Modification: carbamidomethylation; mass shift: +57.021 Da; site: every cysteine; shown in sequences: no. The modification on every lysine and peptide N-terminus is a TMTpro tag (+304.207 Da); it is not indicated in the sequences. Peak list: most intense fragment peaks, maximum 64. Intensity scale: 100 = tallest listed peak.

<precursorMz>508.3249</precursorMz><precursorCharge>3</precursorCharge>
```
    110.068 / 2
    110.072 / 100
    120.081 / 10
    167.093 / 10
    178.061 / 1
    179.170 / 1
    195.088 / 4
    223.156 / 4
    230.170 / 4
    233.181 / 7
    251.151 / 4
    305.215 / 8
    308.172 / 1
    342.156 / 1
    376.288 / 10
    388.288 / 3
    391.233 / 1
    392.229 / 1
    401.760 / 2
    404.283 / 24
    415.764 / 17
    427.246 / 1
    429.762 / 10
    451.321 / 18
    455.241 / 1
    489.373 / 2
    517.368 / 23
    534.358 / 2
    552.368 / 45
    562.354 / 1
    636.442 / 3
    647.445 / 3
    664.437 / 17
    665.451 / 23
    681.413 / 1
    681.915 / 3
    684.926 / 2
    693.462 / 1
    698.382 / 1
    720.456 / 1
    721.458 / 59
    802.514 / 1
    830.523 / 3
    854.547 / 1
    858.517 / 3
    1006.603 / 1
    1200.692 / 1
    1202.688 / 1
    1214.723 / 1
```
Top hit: VLFGHLTK
Conf.: 99%
Molecular formula: C60[13C]14H121N13[15N]4O16 | Intensity explained: 88% | Bonds covered: 7 of 7 | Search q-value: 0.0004 | Organism: Homo sapiens | Residues whose order the peaks leave open: none
Peak annotations: {"imm(H)": 110.072, "b4": 721.458, "y2": 552.368, "b1": 404.283, "b2": 517.368, "y3": 665.451, "y1": 451.321, "b3": 664.437, "imm(F)": 120.081, "int. GH-CO": 167.093, "b5(2+)": 429.762, "a1": 376.288, "tag ion": 305.215, "int. GH": 195.088, "int. HL": 251.151, "int. HL-CO": 223.156, "b5": 858.517, "a3": 636.442, "y3-H2O": 647.445, "a5": 830.523, "y4(2+)": 401.760, "y2-H2O": 534.358, "a2": 489.373, "int. FGH": 342.156, "y6": 1006.603, "int. GHL": 308.172, "int. LFGH": 455.241, "a4": 693.462, "y4": 802.514}

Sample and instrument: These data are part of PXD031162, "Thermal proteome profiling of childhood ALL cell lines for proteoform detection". Material from Homo sapiens was analysed. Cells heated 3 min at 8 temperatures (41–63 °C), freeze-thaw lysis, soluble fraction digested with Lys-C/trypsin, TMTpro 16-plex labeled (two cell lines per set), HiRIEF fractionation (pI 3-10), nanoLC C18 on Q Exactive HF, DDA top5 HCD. Sample conditions: material: cells; health: childhood B cell precursor acute lymphoblastic leukemia; extract: soluble protein after heat treatment; fraction: 56. Protein cleavage by trypsin. Instrument used: Q Exactive HF. Fragmentation used: HCD.